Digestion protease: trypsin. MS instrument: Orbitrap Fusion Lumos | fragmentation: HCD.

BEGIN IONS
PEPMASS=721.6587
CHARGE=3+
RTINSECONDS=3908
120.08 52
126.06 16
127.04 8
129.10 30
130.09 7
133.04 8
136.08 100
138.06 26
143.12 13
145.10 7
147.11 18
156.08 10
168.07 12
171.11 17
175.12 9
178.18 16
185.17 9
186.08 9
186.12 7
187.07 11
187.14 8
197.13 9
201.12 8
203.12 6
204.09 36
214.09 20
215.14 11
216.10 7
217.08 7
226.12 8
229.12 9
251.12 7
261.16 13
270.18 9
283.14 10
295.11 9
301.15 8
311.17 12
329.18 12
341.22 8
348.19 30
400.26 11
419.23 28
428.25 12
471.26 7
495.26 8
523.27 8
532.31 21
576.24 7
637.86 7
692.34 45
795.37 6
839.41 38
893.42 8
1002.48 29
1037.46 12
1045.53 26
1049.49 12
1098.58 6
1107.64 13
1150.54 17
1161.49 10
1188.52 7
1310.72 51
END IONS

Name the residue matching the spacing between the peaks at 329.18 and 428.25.
The peaks are 99.07 apart, matching valine (V) with residue mass 99.07.

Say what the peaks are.
Imm-F 120.08 | y(1)-H2O 129.10 | y(1)-NH3 130.09 | Imm-C(cam) 133.04 | Imm-Y 136.08 | y(1) 147.11 | GE internal 187.07 | a(2) 187.14 | b(2)-H2O 197.13 | b(2) 215.14 | TN internal 216.10 | SE internal 217.08 | y(2) 261.16 | NVS internal 301.15 | b(3)-H2O 311.17 | b(3) 329.18 | y(3) 348.19 | a(4) 400.26 | y(4) 419.23 | b(4) 428.25 | y(5) 532.31 | y(6) 692.34 | y(7) 839.41 | y(8) 1002.48 | b(11) 1161.49

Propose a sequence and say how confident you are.
  ITNVSEEDSGEYFC(cam)LASNK - 99%